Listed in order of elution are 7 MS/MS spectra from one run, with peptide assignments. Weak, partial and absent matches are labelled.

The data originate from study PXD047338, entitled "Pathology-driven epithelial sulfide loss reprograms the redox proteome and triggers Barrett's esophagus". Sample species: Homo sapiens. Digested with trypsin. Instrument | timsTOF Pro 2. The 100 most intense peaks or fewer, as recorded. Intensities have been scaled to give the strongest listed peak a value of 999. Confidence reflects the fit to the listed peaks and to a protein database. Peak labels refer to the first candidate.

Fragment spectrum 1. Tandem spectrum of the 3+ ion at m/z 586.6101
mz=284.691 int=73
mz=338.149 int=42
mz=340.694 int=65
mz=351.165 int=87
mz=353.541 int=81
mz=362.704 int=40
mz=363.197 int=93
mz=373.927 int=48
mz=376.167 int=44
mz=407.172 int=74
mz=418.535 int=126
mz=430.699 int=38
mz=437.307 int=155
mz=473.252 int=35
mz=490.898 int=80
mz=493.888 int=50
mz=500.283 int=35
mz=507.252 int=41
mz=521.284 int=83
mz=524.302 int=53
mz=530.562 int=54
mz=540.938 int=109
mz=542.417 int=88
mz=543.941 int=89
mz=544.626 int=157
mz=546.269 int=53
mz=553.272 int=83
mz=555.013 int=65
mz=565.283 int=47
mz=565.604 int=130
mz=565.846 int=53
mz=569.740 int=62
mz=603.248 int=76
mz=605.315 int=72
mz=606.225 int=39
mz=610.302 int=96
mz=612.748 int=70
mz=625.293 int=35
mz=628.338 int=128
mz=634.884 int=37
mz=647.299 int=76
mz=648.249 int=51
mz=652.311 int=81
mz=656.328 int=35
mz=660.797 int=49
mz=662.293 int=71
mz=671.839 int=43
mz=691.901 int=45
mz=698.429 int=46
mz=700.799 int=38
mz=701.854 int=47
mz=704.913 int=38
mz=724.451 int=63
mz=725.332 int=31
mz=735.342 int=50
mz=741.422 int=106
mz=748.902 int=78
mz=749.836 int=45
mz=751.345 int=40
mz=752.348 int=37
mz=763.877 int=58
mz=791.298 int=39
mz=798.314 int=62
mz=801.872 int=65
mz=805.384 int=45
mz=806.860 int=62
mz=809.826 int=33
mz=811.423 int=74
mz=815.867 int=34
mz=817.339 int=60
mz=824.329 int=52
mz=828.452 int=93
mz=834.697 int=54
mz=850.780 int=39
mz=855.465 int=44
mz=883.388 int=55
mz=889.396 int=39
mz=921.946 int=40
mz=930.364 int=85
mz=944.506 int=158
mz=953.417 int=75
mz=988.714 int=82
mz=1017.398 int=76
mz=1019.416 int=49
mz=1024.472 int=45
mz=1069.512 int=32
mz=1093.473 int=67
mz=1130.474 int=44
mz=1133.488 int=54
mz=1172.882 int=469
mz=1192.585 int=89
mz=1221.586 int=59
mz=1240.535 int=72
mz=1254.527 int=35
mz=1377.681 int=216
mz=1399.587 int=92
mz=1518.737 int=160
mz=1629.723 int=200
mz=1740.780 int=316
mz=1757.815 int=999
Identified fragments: b6-NH3²⁺ 362.704, b4 500.283, b5 628.338, y5 652.311, b6 741.422, y12-NH3²⁺ 749.836, y6-CH4SO 751.345, y6-CH4SO isotope 752.348, y6-NH3 798.314, y13-NH3²⁺ 806.860, b7-NH3 811.423, b7 828.452, y7 930.364, y8 1017.398, y9 1130.474, y10-H2O 1240.535, y13 1629.723, prec 1757.815
Call: KNKEQLSDM(+31.99)MM(+15.99)INK (75%); else KNKEQLSDM(+31.99)M(+15.99)MINK (10%)
Same sequence; the site is what is uncertain.
Protein: Ras GTPase-activating-like protein IQGAP1 (IQGAP1, P46940) | Precursor neutral mass: 1756.808 Da

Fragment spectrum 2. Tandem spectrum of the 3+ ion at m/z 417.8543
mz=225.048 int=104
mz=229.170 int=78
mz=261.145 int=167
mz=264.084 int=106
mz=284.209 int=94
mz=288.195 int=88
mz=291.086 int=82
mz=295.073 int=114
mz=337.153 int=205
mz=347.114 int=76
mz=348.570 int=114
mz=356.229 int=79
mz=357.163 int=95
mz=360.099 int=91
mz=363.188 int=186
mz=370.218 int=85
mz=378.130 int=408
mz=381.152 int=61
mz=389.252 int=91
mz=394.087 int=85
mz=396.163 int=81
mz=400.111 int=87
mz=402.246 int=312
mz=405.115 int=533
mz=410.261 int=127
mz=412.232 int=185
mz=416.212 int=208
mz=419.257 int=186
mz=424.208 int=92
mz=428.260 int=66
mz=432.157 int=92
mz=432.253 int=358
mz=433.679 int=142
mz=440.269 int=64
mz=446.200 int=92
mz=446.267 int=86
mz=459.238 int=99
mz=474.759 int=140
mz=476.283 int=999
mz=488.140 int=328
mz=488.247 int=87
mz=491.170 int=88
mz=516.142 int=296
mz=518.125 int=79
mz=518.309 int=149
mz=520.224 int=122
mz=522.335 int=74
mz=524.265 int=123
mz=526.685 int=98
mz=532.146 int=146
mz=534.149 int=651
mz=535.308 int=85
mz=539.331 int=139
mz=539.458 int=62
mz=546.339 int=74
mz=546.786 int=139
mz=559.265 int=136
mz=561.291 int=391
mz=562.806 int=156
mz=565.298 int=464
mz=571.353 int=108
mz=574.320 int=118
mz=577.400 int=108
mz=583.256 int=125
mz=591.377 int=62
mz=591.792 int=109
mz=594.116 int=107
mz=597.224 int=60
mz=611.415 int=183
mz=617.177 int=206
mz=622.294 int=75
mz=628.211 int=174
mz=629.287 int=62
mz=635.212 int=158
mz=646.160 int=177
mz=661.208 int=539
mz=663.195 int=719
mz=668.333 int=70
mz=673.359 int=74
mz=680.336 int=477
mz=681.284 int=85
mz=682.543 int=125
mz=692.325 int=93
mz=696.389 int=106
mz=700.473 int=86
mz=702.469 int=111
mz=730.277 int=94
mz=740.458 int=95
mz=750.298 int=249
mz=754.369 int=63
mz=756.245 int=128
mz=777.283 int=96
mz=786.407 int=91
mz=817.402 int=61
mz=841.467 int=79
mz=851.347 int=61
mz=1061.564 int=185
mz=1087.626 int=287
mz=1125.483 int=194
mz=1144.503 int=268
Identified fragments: y3 389.252, b3 405.115, b7²⁺ 432.157, y4 476.283, b4-H2O 516.142, b4 534.149, y5-H2O 571.353, b5-NH3 646.160, b5 663.195
Call: NHEEEISTLR with an aluminium ion in place of three protons (+23.958 Da) (unlocalised) (90%)
Protein: Keratin, type I cytoskeletal 19 (KRT19, P08727) | Precursor neutral mass: 1250.541 Da

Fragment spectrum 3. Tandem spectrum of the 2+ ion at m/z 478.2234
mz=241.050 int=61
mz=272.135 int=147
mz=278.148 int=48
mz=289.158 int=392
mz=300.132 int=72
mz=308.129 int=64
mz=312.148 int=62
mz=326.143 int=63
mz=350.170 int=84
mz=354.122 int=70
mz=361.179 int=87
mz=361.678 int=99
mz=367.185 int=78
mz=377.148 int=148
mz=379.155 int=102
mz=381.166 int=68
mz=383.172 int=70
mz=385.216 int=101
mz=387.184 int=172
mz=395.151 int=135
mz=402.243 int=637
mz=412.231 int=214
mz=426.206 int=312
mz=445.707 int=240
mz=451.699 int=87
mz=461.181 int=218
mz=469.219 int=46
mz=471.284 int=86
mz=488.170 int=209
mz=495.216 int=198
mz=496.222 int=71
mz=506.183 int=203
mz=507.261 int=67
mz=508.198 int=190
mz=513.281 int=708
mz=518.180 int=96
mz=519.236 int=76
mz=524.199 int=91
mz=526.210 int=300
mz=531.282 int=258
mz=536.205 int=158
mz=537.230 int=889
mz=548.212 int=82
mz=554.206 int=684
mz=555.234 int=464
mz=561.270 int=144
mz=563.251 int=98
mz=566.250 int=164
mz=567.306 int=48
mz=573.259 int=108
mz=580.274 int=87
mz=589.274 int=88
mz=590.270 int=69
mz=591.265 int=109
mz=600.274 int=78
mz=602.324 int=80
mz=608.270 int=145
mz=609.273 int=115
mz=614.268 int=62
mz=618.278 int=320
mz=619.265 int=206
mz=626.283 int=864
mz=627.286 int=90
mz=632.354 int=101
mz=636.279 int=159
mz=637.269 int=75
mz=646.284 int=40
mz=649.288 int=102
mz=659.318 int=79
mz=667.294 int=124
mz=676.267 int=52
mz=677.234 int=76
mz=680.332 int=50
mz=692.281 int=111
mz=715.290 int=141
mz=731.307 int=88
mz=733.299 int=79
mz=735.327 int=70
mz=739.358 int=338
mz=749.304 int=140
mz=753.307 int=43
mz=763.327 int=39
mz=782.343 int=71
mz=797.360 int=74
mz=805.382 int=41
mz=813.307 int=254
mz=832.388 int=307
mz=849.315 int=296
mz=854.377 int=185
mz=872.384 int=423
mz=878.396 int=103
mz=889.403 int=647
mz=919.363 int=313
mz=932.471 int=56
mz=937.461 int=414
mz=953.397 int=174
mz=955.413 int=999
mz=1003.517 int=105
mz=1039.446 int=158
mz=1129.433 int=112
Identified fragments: y2-NH3 272.135, y2 289.158, b3 354.122, y3-NH3 385.216, y3 402.243, prec-H2O²⁺ 469.219, y4-H2O 513.281, y4 531.282, b5 554.206, y5 602.324, b6-H2O 649.288, b6 667.294, b7-H2O 763.327
Call: SEIAELNR, carrying an aluminium ion in place of three protons (+23.958 Da) at an undetermined site (90%)
Protein: Keratin, type II cytoskeletal 4 (KRT4, P19013) | Precursor neutral mass: 954.432 Da

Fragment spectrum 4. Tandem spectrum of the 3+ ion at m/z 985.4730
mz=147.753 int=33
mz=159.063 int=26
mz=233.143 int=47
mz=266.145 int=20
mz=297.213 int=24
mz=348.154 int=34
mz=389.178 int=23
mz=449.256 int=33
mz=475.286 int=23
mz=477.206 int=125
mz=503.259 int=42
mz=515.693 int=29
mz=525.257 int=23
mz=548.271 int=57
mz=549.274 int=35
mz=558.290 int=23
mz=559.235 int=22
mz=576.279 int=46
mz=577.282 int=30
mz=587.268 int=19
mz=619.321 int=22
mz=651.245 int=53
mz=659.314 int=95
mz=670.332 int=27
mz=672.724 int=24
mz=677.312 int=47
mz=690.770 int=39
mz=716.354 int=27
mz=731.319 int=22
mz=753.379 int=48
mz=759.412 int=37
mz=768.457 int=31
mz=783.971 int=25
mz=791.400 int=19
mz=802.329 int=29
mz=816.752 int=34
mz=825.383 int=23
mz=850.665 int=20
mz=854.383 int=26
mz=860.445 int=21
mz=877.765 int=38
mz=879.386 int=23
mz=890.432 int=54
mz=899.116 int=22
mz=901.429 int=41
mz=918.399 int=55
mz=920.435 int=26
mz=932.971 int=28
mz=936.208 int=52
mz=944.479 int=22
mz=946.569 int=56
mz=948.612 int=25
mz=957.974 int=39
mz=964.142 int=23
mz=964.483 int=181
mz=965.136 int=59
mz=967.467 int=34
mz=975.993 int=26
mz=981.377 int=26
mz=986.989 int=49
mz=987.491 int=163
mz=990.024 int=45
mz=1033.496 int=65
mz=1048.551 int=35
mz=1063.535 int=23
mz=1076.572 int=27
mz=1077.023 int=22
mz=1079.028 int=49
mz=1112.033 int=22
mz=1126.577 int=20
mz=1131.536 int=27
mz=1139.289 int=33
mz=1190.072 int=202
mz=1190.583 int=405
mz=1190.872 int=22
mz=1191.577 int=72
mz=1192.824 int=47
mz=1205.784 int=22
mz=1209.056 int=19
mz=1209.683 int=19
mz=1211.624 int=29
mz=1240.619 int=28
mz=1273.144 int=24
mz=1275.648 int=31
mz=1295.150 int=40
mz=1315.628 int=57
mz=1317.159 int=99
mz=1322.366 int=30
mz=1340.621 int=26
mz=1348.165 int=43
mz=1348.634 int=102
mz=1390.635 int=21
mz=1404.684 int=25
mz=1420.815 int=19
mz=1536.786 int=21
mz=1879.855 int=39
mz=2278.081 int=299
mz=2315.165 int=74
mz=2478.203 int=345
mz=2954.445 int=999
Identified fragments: b3 348.154, b4 477.206, a5 548.271, a5 isotope 549.274, b5 576.279, b5 isotope 577.282, y5-NH3 619.321, b6-H2O 659.314, b6 677.312, b9 890.432, prec-CH4SO³⁺ 964.142, y21²⁺ 1190.072, y21²⁺ isotope 1190.583, y23-H2O²⁺ 1295.150, b25²⁺ 1390.635, y20 2278.081, y22 2478.203
Call: M(+15.99)ISEVTGGVSDTISYRDFVNMM(+31.99)LGKR (25%); else M(+15.99)ISEVTGGVSDTISYRDFVNM(+31.99)MLGKR (10%)
Same sequence; the site is what is uncertain.
Precursor neutral mass: 2953.397 Da

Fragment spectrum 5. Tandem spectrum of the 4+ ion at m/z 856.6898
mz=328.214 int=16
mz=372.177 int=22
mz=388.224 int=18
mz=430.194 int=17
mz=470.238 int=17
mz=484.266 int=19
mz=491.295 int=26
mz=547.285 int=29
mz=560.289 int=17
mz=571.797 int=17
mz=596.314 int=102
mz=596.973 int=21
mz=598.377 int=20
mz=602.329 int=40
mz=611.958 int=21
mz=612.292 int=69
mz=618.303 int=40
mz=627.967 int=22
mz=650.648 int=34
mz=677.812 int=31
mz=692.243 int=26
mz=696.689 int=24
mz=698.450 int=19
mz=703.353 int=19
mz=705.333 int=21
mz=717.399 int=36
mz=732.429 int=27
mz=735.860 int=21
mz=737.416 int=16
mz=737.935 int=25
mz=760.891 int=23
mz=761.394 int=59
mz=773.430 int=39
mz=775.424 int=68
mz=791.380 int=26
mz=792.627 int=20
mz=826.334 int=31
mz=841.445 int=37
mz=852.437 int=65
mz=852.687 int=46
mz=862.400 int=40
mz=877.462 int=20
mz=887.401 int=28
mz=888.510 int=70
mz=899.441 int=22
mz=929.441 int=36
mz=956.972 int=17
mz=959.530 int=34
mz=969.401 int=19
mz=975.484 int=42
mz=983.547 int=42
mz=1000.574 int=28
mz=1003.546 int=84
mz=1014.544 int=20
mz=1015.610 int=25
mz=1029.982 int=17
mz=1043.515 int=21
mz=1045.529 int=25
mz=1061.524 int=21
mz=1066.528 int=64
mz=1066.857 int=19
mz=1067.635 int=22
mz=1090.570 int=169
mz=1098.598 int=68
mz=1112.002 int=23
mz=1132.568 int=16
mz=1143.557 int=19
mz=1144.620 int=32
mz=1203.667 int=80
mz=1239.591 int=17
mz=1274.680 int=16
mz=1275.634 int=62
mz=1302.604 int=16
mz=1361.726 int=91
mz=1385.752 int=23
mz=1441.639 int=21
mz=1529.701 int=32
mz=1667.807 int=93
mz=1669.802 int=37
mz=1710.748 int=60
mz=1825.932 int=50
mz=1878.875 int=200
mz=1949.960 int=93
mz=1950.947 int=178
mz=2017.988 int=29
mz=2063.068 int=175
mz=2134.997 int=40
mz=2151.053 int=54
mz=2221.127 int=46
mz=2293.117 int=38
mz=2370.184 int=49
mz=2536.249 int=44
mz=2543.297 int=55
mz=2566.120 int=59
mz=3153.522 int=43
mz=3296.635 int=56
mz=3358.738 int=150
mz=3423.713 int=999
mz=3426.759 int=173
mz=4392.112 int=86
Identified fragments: none
Call: unassigned
Precursor neutral mass: 3422.730 Da

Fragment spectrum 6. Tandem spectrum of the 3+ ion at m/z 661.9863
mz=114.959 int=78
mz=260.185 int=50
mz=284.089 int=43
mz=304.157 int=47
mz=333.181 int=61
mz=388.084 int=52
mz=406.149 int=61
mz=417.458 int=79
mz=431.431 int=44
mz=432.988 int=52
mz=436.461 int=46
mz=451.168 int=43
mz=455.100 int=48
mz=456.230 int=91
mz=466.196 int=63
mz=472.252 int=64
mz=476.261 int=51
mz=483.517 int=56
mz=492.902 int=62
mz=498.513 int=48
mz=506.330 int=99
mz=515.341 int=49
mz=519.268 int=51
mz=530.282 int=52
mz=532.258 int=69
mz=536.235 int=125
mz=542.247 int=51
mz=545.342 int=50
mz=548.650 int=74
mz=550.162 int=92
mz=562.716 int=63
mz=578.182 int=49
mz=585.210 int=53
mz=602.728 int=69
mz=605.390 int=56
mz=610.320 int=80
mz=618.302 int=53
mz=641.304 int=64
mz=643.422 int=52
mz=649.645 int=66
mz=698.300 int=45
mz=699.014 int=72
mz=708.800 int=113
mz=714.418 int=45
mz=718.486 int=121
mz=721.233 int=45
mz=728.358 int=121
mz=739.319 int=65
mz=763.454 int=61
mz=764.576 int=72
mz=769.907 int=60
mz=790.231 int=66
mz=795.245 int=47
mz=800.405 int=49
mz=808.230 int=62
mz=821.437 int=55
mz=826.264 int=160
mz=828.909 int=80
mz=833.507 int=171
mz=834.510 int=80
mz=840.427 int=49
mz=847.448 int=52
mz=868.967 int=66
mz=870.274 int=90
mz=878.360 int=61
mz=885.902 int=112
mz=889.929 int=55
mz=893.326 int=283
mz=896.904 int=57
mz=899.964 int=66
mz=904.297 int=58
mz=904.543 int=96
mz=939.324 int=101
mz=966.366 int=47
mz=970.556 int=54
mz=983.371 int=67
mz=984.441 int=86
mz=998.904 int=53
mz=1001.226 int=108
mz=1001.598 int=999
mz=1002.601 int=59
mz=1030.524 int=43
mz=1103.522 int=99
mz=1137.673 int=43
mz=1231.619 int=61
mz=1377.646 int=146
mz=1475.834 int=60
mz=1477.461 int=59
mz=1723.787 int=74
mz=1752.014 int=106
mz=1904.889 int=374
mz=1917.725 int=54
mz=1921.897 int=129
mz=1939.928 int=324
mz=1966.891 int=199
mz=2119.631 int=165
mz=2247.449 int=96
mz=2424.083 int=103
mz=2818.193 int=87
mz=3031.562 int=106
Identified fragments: y4 506.330, y6 718.486, y15-NH3²⁺ 821.437, y7 833.507, y7 isotope 834.510, b8 870.274, y8 904.543, y9 1001.598, y9 isotope 1002.601
Call: EGDQTSNNIPADIVFVLK with an aluminium ion in place of three protons (+23.958 Da) (unlocalised) (40%)
Precursor neutral mass: 1982.937 Da

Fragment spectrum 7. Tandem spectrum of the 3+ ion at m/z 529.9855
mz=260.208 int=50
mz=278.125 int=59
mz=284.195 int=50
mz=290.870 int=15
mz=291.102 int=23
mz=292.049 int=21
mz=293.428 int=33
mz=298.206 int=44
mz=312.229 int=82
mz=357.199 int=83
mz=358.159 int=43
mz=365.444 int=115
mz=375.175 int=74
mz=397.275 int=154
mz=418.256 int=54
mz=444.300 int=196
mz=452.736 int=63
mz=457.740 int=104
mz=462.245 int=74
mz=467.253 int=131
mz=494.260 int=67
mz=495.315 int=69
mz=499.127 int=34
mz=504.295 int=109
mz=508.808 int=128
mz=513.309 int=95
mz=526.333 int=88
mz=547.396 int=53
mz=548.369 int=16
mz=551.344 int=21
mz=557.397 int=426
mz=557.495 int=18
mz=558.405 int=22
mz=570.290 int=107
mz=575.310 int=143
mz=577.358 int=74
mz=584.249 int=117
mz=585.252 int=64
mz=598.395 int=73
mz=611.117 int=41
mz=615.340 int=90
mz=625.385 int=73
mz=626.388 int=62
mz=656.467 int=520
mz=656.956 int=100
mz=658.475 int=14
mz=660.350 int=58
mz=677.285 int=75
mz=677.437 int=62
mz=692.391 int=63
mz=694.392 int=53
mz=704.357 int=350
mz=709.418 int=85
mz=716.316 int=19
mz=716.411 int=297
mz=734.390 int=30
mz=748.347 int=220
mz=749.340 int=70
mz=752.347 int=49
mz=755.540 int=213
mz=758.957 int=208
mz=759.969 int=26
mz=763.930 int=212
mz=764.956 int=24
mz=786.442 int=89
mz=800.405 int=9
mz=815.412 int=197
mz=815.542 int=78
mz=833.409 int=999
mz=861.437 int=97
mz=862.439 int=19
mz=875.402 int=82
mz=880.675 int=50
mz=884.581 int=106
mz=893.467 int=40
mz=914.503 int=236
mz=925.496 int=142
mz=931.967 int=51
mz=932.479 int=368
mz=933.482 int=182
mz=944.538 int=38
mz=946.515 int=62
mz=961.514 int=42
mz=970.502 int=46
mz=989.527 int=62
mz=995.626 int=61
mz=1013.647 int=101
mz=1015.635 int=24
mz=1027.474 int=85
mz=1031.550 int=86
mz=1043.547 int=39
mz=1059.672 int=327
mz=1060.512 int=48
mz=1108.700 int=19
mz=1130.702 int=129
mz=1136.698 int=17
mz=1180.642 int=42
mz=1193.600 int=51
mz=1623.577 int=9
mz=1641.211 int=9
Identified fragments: int T(-18.01)GH 278.125, int VLA 284.195, int VVL 312.229, int EEV 358.159, b9-H2O²⁺ 457.740, b5 462.245, y5 557.397, y5 isotope 558.405, y6 656.467, y7 755.540, y14²⁺ 758.957, b8-H2O 815.412, b8 833.409, y8 884.581, b9 932.479, b9 isotope 933.482, y9-H2O 995.626, b10 1031.550, y10-H2O 1108.700
Call: ALT(-18.01)GHLEEVVLALLK (55%); else ALTGHLE(-18.01)EVVLALLK (30%)
Same sequence; the site is what is uncertain.
Protein: Annexin A1 (ANXA1, P04083) | Precursor neutral mass: 1586.935 Da